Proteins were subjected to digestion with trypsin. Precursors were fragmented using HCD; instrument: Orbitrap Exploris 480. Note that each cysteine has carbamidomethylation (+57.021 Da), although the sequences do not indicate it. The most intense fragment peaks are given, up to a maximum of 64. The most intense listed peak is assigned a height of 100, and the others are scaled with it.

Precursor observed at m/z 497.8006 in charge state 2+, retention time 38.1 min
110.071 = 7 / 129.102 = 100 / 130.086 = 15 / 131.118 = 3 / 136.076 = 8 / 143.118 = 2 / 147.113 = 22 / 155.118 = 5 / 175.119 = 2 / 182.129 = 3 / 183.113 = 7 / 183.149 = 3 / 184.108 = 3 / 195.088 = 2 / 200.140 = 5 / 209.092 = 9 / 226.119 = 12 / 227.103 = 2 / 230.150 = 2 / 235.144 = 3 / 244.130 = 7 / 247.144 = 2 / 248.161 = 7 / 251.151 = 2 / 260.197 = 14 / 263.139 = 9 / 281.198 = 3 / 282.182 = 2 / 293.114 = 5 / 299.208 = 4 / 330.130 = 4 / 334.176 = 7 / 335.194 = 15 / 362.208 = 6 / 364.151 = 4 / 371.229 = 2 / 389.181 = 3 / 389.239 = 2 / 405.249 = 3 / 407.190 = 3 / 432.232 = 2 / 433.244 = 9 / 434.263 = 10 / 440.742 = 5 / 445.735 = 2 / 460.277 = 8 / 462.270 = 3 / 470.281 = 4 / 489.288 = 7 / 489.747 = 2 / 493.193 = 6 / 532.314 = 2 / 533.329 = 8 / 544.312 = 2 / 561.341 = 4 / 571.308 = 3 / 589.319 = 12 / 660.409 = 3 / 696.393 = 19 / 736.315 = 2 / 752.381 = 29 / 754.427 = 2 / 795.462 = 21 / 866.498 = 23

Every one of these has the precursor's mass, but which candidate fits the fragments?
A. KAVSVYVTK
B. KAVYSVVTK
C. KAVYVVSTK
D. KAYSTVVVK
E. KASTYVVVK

Option C. The b and y ions that match come to 7 for A, 9 for B, 13 for C, 4 for D and 4 for E.

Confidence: 0.99
Explained peaks:
147.11,y1
248.16,y2
335.19,y3
434.26,y4
533.33,y5
696.39,y6
795.46,y7
866.50,y8
200.14,b2
299.21,b3
462.27,b4
561.34,b5
660.41,b6
129.10,y1-H2O
130.09,y1-NH3
230.15,y2-H2O
182.13,b2-H2O
183.11,b2-NH3
281.20,b3-H2O
282.18,b3-NH3
544.31,b5-NH3
489.29,parent-NH3++
334.18,int. AVY
362.21,int. VYV
433.24,int. AVYV
136.08,Y immonium